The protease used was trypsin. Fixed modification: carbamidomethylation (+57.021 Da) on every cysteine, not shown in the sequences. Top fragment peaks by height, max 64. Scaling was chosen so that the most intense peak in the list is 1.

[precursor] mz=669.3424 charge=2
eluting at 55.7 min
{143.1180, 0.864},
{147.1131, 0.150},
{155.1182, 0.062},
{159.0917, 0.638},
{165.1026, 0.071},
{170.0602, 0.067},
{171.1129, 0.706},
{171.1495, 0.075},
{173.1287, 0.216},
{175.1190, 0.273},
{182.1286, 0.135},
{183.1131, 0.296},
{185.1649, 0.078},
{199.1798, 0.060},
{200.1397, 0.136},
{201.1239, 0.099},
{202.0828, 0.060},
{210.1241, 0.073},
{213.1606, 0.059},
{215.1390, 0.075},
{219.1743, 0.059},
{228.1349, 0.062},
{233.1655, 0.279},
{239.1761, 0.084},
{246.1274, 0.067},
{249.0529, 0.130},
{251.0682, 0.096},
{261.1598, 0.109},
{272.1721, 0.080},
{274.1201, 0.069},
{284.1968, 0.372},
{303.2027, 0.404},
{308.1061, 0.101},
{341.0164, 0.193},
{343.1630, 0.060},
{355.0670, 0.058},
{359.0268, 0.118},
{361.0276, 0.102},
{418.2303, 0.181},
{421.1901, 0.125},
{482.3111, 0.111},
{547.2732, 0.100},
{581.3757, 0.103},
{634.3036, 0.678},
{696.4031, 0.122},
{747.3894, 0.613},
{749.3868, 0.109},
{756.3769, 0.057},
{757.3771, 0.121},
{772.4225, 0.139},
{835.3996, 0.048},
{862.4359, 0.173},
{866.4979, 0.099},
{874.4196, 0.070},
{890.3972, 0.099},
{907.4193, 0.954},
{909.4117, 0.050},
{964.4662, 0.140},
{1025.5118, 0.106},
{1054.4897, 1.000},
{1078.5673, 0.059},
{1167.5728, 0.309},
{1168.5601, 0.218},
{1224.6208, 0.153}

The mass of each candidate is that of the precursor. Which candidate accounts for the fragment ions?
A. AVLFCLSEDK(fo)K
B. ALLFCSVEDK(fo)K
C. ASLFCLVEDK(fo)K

Chosen: A (AVLFCLSEDK(fo)K). Tally of matched b and y ions: 11 for A, 4 for B and 4 for C.

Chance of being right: 90%
Annotation:
143.12: a2
147.11: y1
171.11: b2
173.13: int(LS-CO)
183.11: int(LS-H2O)
185.16: int(VL-CO)
201.12: int(LS)
213.16: int(VL)
233.17: int(LF-CO)
246.13: int(CL-CO)
261.16: int(LF)
274.12: int(CL)
284.20: b3
303.20: y2
308.11: int(FC)
418.23: y3
421.19: int(LFC)
547.27: y4
634.30: y5
747.39: y6
890.40: y7-NH3
907.42: y7
1054.49: y8
1167.57: y9